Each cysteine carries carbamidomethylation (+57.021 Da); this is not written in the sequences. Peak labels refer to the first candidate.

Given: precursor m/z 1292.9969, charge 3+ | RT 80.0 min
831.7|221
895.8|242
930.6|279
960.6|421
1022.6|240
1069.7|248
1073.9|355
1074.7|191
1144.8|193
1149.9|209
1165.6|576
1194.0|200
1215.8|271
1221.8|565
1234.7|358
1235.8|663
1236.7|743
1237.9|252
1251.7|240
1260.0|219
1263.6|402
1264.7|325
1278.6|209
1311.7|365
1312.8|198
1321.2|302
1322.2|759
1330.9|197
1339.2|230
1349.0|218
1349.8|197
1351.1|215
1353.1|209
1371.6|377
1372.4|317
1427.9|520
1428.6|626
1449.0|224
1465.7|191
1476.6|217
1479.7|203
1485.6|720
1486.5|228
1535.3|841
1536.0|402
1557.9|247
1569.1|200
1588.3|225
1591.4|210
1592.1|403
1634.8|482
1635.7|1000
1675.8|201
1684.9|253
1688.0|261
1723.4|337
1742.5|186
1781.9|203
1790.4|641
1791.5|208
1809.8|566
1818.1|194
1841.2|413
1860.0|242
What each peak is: y18++ 930.6, y9 960.6, b10 1022.6, y10 1073.9, y10 isotope 1074.7, y11 1144.8, y22++ 1165.6, y12 1215.8, y25++ 1322.2, y13 1330.9, y26++ 1371.6, y27++ 1428.6, y29++ 1535.3, b30++ 1588.3, y30++ 1592.1, y31++ 1635.7, y32++ 1684.9, y16 1688.0, b33++ 1723.4, y34++ or b17 1790.4, b35++ 1809.8, y35++ 1841.2, y18 1860.0
Candidates:
1) VPTPNVSLVDLVAELNQEVTAEEVN[Deamidated]AALKEAAEGDLK: 35%
2) VPTPNVSLVDLVAELNQ[Deamidated]EVTAEEVNAALKEAAEGDLK: 30%
3) VPTPNVSLVDLVAELN[Deamidated]QEVTAEEVNAALKEAAEGDLK: 25%
Observed mass: 3875.969 Da

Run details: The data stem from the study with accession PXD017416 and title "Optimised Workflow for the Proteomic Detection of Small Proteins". This one is from Bacillus subtilis subsp. subtilis str. 168. Peptides were produced with trypsin as the protease. Spectra were acquired by CID fragmentation. Fragment tolerance: 0.5 m/z.